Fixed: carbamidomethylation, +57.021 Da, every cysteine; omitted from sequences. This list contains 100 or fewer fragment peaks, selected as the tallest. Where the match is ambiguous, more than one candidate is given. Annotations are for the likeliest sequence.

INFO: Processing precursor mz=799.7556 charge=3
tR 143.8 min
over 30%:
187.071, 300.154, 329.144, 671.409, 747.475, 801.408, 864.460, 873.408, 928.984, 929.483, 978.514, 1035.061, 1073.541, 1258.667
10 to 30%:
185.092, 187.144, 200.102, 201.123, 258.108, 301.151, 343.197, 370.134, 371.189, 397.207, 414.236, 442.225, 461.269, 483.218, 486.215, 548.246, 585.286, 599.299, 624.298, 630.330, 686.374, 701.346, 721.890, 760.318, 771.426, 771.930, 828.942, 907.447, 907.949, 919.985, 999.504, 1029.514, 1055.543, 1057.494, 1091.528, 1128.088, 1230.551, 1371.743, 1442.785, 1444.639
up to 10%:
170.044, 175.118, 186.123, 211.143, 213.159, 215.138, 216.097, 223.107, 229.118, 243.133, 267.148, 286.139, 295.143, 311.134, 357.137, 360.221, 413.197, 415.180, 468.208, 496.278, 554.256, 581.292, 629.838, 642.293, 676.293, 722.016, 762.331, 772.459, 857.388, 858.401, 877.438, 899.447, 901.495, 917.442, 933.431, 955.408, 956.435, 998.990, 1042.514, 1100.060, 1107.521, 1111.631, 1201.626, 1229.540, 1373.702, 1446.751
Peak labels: 186.123 [int(GK)] | 187.071 [int(GE)] | 187.144 [int(LT-CO)] | 200.102 [b3+] | 201.123 [int(VE-CO)] | 211.143 [int(PL)] | 213.159 [int(IV)] | 215.138 [int(LT)] | 216.097 [int(TN)] | 229.118 [int(VE)] | 243.133 [int(EI)] | 258.108 [int(AGE)] | 286.139 [int(ADV)] | 300.154 [int(GEI)] | 301.151 [a4+] | 311.134 [b4-H2O+] | 329.144 [b4+] | 343.197 [y3-NH3+] | 360.221 [y3+] | 371.189 [int(AGEI)] | 414.236 [a5+] | 415.180 [int(VEAD)] | 442.225 [b5+] | 461.269 [y4+] | 629.838 [y12++] | 671.409 [y6+] | 686.374 [y13++] | 721.890 [y14++] | 771.426 [y15++] | 771.930 [y15++ isotope] | 772.459 [y7+] | 828.942 [y16++] | 864.460 [y17++] | 901.495 [y8+] | 919.985 [y18-H2O++] | 928.984 [y18++] | 929.483 [y18++ isotope] | 978.514 [y19++] | 999.504 [y9-NH3+] | 1035.061 [y20++] | 1055.543 [y10-H2O+] | 1073.541 [y10+] | 1128.088 [y22++] | 1201.626 [y11+] | 1258.667 [y12+] | 1371.743 [y13+] | 1442.785 [y14+]
Proposed sequence: AAGEIVEADVAIGKGDETPLTNVK, high, 99%
PTMs: none
Molecular formula: C103H173N27O38
Monoisotopic mass: 2396.2435 Da
Error: +0.6 ppm
Share of listed intensity explained: 61%
Protein: Bromodomain-containing protein 8 (BRD8, Q9H0E9)
Residues: 552-575
Precursor neutral mass: 2396.245 Da

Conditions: This sample is of Homo sapiens origin. How were the ions fragmented? By HCD.